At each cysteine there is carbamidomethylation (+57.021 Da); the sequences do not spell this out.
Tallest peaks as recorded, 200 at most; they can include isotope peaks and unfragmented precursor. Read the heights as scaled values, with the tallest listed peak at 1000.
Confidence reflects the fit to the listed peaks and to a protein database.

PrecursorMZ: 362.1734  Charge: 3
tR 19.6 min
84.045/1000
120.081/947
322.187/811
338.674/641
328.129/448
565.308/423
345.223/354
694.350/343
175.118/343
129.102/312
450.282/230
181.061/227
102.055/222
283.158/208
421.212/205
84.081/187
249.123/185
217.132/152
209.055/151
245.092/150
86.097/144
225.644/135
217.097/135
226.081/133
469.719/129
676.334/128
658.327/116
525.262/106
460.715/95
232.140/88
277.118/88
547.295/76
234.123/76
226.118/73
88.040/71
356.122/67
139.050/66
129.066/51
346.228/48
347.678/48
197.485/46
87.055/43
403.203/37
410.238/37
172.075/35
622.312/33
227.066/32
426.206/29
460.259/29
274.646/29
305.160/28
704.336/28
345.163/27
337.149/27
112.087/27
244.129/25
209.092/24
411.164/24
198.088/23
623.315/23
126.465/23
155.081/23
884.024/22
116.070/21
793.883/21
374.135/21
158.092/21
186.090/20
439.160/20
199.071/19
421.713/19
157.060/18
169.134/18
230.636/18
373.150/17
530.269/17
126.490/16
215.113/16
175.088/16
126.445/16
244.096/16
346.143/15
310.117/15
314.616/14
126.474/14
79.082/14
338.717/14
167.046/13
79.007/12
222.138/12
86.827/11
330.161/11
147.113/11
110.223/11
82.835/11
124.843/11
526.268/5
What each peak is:
y1 +R 175.12
y2 +F 322.19
y3 +K 450.28
y3++ 225.64
y4 +D 565.31
y4++ 283.16
y5 +E 694.35
y5++ 347.68
y6++ +F 421.21
b2 +EN 244.10
y1-NH3 158.09
y2-NH3 305.16
y3-NH3++ 217.13
y4-H2O 547.30
y4-NH3++ 274.65
y5-H2O 676.33
y5-H2O++ 338.67
y7-NH3++ 469.72
b2-H2O 226.08
b2-NH3 227.07
b3-H2O 373.15
b3-NH3 374.14
a1 102.06
internal DK 244.13
internal FE-CO 249.12
internal FE 277.12
immonium E-H2O 84.05
immonium K-NH3 84.08
immonium N 87.06
immonium D 88.04
immonium R-NH3 112.09
immonium F 120.08
y6++ isotope 421.71
Peptide call: ENFEDKFR
Probability correct: 0.99
PTMs: none | Theoretical neutral mass: 1083.4985 Da | Matched intensity: 66% | Bond coverage: 6 of 7 | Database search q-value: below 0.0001 | Species: Sordaria macrospora | Neutral mass: 1083.498 Da | Order not fixed by the main ion series: E1-N2

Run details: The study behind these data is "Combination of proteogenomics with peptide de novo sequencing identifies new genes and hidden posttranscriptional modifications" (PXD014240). Organism: Sordaria macrospora. The sample: strain: R19027 (wild type); genotype: wild type; genome: PRJNA391581; material: mycelium; time: 7 days; medium: BMM liquid medium; method: trypsin digestion, pH 8. The digesting enzyme was trypsin.